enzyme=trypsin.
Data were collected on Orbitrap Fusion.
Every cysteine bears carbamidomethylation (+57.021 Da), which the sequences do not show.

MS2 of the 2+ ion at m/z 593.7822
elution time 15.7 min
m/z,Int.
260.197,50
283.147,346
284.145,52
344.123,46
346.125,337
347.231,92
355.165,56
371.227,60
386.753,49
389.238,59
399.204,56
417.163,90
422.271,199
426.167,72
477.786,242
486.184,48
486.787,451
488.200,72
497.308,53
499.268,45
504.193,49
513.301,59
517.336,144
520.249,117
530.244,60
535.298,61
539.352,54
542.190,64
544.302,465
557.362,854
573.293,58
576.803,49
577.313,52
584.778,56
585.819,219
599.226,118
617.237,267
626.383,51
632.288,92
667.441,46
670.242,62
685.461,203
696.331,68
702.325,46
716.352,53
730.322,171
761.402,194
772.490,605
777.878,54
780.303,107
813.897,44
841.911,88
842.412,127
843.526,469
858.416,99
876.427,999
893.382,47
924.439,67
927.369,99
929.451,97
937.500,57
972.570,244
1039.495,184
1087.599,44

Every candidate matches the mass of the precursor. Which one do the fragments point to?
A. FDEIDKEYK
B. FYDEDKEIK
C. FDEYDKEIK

Chosen: B (FYDEDKEIK). b and y ions that find a matching peak: 2 for A, 10 for B and 7 for C.

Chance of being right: 99%
Peak annotations:
| m/z | ion |
|---|---|
| 260.197 | y2 |
| 389.238 | y3 |
| 517.336 | y4 |
| 761.402 | y6 |
| 876.427 | y7 |
| 1039.495 | y8 |
| 520.249 | y8^2+ |
| 426.167 | b3 |
| 670.242 | b5 |
| 927.369 | b7 |
| 371.227 | y3-H2O |
| 858.416 | y7-H2O |
| 283.147 | a2 |
| 584.778 | precursor-H2O^2+ |
| 488.200 | internal-DEDK |